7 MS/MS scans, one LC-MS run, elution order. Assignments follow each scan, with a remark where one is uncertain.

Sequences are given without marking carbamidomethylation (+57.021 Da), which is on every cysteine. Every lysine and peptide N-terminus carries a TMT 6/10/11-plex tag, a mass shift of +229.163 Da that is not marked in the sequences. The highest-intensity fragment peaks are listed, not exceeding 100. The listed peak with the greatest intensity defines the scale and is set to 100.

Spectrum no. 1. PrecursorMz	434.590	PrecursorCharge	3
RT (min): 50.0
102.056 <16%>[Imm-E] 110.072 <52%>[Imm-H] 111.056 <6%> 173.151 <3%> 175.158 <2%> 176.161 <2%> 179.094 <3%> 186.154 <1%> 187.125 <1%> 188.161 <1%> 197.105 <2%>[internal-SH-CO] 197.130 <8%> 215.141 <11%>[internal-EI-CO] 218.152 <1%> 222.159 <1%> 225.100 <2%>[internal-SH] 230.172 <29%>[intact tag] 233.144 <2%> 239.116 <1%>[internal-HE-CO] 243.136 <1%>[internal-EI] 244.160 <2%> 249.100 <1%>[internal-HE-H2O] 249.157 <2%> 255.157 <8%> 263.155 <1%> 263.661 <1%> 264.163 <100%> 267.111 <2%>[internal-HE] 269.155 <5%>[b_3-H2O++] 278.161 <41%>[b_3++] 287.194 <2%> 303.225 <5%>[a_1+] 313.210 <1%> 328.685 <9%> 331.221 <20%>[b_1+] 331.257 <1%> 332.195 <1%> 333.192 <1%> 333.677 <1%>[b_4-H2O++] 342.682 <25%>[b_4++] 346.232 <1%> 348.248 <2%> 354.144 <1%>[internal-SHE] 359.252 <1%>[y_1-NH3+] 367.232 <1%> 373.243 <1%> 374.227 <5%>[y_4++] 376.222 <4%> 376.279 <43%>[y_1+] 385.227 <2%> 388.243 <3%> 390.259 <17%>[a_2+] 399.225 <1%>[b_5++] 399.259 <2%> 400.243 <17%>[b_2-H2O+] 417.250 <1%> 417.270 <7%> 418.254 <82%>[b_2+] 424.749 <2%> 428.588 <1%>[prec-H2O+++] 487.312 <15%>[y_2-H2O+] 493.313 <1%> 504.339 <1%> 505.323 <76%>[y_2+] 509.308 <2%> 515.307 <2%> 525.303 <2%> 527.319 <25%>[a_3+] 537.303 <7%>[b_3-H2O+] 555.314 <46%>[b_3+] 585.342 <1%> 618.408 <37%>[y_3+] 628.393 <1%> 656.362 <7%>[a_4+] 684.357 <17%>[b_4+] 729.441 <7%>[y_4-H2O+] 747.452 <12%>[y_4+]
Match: TSHEIQ[Deamidated]K
Assignment confidence: 0.99
Lower-ranked matches: -

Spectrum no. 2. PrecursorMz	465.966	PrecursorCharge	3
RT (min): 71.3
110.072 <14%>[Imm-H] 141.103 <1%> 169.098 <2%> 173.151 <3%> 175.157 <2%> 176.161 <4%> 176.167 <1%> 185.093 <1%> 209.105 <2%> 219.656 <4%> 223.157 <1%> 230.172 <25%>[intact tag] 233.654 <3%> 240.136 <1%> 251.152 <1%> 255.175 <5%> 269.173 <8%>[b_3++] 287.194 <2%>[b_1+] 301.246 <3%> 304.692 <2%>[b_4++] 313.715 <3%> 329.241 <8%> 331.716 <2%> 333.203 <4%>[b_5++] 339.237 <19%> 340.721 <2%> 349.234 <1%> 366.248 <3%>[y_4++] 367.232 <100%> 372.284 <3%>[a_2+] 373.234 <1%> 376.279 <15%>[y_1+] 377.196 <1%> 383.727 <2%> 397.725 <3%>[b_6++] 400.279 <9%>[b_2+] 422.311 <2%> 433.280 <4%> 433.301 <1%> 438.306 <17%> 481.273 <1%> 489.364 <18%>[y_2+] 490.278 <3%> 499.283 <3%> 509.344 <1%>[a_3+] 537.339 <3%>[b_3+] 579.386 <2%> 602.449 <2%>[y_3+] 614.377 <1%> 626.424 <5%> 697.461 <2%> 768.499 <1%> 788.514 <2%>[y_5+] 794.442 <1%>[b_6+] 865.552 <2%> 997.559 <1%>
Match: GLHAGQ[Deamidated]IIK
Assignment confidence: 0.99
Lower-ranked matches: -

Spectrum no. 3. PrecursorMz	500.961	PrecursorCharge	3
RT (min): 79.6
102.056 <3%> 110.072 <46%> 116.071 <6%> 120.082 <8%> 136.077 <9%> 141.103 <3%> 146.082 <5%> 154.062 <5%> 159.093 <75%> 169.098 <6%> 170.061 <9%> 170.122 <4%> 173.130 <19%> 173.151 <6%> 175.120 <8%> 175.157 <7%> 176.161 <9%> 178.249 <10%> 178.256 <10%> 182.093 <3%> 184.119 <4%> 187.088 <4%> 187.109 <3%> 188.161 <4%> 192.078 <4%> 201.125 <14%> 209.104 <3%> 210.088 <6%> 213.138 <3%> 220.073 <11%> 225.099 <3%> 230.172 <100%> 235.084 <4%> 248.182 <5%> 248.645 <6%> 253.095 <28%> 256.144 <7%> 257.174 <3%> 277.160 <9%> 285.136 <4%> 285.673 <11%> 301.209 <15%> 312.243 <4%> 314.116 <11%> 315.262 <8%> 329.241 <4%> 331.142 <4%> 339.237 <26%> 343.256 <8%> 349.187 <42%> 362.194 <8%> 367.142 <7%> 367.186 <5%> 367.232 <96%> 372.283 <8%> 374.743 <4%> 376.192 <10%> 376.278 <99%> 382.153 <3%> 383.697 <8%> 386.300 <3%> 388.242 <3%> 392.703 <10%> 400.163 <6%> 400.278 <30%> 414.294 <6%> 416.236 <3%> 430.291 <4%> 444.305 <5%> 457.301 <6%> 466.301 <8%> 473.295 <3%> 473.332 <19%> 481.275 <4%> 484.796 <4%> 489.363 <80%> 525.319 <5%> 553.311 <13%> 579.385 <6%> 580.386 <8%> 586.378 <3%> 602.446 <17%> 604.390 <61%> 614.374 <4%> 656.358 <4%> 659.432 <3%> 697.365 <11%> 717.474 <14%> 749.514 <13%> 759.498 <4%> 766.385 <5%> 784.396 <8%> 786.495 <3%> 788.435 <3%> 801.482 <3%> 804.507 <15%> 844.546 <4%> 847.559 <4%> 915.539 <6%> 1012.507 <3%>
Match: none found

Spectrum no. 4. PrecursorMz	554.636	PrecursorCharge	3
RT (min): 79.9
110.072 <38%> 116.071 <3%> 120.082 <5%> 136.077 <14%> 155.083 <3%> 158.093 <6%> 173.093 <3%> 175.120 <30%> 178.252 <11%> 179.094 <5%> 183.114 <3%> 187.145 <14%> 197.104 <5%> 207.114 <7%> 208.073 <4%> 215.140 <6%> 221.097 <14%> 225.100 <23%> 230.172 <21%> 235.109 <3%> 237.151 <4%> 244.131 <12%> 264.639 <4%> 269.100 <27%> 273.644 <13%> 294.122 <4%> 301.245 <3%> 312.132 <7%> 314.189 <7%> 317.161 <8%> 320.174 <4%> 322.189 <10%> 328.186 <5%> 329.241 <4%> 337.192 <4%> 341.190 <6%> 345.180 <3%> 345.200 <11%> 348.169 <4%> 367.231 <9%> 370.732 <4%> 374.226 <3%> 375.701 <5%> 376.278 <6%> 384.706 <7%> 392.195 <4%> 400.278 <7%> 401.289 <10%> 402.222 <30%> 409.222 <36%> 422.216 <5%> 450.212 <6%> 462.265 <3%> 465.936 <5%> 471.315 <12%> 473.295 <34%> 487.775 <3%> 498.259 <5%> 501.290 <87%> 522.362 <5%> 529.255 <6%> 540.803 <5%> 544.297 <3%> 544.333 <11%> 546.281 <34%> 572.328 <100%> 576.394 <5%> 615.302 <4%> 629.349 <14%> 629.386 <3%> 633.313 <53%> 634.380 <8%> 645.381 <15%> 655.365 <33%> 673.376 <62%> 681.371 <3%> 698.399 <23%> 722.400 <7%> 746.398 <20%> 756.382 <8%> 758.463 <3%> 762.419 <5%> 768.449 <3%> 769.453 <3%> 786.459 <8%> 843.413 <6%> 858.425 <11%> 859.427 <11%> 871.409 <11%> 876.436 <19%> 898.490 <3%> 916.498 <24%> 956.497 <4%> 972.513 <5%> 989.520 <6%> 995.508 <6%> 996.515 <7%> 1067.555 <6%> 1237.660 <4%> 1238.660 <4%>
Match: unknown

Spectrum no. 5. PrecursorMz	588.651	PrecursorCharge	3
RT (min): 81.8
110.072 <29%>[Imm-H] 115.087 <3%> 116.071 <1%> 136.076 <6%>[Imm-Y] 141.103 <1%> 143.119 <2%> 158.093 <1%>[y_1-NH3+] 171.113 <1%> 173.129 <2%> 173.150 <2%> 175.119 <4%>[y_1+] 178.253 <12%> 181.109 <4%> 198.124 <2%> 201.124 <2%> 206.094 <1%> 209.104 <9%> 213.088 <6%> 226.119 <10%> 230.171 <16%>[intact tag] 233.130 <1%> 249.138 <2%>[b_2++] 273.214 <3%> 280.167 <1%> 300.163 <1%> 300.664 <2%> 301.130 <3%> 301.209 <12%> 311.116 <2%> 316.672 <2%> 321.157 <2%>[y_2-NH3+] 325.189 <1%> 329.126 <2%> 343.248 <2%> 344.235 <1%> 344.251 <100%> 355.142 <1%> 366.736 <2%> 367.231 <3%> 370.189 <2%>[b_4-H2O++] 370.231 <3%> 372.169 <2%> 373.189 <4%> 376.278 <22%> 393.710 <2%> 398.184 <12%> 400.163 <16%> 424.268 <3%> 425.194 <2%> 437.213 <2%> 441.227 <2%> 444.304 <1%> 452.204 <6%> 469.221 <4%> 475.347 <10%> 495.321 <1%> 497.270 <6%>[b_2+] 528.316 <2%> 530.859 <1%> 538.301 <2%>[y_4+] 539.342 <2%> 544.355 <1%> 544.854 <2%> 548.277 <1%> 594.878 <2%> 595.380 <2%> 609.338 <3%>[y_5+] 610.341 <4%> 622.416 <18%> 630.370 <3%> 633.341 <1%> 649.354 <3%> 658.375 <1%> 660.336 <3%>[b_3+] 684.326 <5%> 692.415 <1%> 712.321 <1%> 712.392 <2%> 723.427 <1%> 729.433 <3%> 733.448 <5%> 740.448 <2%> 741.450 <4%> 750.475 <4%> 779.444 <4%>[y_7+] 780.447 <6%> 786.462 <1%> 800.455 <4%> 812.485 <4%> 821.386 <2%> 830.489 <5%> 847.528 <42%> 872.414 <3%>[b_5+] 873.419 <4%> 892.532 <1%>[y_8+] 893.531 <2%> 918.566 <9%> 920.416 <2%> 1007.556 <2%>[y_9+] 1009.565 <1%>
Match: H[Oxidation]NYPDIGLATVYR
Assignment confidence: 0.30
Lower-ranked matches: other (confidence 0.70)

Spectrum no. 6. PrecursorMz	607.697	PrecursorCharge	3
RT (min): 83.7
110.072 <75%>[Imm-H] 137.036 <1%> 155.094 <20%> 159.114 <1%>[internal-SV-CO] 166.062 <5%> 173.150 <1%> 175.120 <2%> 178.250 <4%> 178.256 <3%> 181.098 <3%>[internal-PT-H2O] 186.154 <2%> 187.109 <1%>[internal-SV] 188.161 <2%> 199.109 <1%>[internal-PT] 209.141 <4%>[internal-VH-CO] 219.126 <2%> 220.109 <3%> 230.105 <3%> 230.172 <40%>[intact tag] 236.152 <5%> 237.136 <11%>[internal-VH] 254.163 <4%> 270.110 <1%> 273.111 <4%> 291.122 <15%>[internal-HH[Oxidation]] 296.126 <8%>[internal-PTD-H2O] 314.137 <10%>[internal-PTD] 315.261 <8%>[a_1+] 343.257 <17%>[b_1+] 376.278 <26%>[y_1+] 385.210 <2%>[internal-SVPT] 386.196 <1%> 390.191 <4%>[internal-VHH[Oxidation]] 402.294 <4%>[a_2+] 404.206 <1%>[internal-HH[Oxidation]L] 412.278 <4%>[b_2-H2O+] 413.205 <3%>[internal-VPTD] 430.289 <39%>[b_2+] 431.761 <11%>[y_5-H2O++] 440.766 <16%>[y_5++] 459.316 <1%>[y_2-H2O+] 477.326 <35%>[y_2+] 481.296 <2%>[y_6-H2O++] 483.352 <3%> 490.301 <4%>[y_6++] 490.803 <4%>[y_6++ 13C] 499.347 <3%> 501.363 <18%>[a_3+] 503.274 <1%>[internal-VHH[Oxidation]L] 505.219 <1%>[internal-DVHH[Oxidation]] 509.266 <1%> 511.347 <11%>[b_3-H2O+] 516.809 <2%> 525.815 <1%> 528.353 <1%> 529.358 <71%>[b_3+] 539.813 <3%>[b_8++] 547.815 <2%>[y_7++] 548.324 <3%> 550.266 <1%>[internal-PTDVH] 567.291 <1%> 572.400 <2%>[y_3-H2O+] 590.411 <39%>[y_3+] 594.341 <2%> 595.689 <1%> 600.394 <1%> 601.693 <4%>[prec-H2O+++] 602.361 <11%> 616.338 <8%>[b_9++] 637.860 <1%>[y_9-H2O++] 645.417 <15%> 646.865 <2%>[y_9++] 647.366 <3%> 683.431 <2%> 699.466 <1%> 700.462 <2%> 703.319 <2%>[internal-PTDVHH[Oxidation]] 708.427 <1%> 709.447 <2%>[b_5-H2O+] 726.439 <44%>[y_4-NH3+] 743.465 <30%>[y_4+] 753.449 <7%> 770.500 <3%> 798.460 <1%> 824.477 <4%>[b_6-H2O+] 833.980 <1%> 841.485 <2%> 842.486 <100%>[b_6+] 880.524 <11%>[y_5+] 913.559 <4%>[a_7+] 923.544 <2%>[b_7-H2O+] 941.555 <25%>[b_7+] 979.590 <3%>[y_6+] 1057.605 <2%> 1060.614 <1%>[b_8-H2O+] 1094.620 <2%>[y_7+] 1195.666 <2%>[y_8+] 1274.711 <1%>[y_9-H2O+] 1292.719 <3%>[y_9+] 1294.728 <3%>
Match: LSVPTDVHH[Oxidation]LTK
Assignment confidence: 0.75
Lower-ranked matches: other (confidence 0.25)

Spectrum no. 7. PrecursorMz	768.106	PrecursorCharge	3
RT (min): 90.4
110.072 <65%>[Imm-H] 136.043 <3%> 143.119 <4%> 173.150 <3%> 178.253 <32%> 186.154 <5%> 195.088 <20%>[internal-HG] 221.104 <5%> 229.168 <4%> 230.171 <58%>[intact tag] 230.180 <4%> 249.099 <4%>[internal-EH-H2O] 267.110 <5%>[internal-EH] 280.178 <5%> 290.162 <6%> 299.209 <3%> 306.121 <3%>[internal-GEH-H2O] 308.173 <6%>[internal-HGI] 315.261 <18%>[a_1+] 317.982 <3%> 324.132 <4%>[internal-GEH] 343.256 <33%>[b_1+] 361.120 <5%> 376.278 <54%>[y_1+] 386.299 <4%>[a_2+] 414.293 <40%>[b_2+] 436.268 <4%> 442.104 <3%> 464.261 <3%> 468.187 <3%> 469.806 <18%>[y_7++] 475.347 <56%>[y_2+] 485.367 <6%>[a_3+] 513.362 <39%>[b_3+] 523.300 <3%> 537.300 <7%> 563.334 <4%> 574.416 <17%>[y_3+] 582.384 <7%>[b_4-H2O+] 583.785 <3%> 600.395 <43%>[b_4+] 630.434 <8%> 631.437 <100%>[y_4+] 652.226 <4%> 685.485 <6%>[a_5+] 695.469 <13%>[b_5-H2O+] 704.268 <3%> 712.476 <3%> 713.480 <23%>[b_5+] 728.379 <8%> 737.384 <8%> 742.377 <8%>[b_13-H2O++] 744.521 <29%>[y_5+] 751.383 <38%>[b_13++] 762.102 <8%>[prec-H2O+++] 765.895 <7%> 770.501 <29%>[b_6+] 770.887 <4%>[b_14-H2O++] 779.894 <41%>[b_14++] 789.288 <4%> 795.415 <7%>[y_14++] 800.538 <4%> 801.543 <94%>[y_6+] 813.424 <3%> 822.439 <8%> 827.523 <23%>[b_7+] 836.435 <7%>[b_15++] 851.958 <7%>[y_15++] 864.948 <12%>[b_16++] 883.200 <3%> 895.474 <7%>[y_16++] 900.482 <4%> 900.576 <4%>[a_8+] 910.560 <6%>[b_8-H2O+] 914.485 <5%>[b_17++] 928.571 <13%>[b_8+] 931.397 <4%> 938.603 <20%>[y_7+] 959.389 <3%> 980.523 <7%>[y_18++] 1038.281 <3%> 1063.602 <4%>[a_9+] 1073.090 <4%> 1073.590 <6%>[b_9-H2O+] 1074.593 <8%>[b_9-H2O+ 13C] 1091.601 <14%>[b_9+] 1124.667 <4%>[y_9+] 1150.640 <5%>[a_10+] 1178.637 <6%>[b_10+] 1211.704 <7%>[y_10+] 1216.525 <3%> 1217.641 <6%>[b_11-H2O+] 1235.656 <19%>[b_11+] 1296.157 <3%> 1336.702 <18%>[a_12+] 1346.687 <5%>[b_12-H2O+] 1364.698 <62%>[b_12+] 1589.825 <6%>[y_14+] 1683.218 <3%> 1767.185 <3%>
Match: LAVSLGGTM[Dioxidation]SGEHGIGVVK
Assignment confidence: 0.90
Lower-ranked matches: -

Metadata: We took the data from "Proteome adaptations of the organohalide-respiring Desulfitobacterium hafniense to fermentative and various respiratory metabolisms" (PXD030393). Source organism: Desulfitobacterium hafniense DCB-2. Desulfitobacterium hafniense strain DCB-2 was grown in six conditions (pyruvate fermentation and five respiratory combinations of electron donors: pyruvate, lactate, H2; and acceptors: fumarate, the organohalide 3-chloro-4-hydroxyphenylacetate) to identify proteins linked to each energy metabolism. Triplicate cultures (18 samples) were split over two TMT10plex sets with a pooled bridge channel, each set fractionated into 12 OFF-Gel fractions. Cleaved with trypsin. Fragmentation: HCD; instrument: Orbitrap Fusion Lumos.